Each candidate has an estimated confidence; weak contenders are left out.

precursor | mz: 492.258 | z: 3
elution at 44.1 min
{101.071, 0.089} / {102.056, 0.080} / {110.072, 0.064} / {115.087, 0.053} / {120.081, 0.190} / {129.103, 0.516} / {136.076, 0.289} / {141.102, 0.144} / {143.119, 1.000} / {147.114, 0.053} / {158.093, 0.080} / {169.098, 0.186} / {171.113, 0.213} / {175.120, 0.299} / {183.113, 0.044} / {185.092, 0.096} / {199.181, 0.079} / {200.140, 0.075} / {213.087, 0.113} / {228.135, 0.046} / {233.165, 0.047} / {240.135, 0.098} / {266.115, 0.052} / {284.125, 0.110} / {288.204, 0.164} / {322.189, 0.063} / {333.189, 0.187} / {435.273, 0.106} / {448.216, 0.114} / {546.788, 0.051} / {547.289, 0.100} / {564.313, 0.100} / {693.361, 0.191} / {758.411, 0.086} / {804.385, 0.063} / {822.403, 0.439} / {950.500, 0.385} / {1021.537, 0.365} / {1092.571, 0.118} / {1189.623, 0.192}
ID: GIDPAAKEEELFR
Certainty: secure, 99%
Not ruled out: n/a
Molecular formula: C65H103N17O22; Calculated mass: 1473.7464 Da; Intensity explained: 72%; Bonds covered: 11 of 12; Protein: Holliday junction branch migration complex subunit RuvA (ruvA, A0AA87NQF9); Observed mass: 1473.752 Da
Explained peaks:
* 102.056 = imm. E
* 120.081 = imm. F
* 141.102 = int(PA-CO)
* 143.119 = a2
* 158.093 = y1-NH3
* 169.098 = int(PA)
* 171.113 = b2
* 175.120 = y1
* 185.092 = int(DP-CO)
* 200.140 = int(AK)
* 213.087 = int(DP)
* 240.135 = int(PAA)
* 284.125 = int(DPA)
* 322.189 = y2
* 435.273 = y3
* 546.788 = y9++
* 547.289 = y4-NH3
* 564.313 = y4
* 693.361 = y5
* 804.385 = y6-H2O
* 822.403 = y6
* 950.500 = y7
* 1021.537 = y8
* 1092.571 = y9
* 1189.623 = y10

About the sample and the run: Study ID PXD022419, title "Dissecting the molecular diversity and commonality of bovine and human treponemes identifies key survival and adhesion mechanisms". Recorded for this sample: material: cell pellet. Cleavage enzyme: trypsin. Source instrument: Q Exactive.